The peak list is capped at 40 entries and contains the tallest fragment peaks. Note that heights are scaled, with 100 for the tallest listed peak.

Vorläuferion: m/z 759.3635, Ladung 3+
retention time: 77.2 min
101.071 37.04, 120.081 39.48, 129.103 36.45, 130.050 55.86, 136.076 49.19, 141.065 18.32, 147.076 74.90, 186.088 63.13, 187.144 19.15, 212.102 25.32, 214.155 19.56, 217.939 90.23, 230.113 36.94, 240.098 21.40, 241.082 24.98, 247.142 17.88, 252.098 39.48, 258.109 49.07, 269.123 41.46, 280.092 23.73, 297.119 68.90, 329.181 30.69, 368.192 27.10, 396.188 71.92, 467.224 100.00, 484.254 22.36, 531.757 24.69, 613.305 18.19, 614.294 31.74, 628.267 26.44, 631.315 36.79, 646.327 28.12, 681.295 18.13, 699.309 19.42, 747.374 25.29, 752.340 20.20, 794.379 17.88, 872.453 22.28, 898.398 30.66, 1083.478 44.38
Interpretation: (+57.02)-QQVAFYGQTLGQAQAHSQEQ, 30%
Observed mass: 2275.069 Da
Ion assignments:
147.076: y(1) +Q
628.267: y(5)
699.309: y(6) +A
898.398: y(8) +AQ
1083.478: y(10) +GQ
186.088: b(1) +(+57.02)-Q
484.254: b(4) +QVA
631.315: b(5) +F
794.379: b(6) +Y
130.050: y(1)-NH3
258.109: y(2)-H2O
681.295: y(6)-H2O
297.119: b(2)-NH3
396.188: b(3)-NH3
467.224: b(4)-NH3
613.305: b(5)-H2O
614.294: b(5)-NH3
212.102: internal-QT-H2O
230.113: internal-QT
101.071: Imm-Q
120.081: Imm-F
136.076: Imm-Y

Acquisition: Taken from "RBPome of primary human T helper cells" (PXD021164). The sample derives from Homo sapiens. Sample details: material: CD4+ T helper cells (TH0 culture); treatment: UV crosslinking; extract: oligo-dT RNA interactome capture eluate, RNase treated. Digestion: trypsin. The measurements used Q Exactive HF as the mass spectrometer and HCD for fragmentation.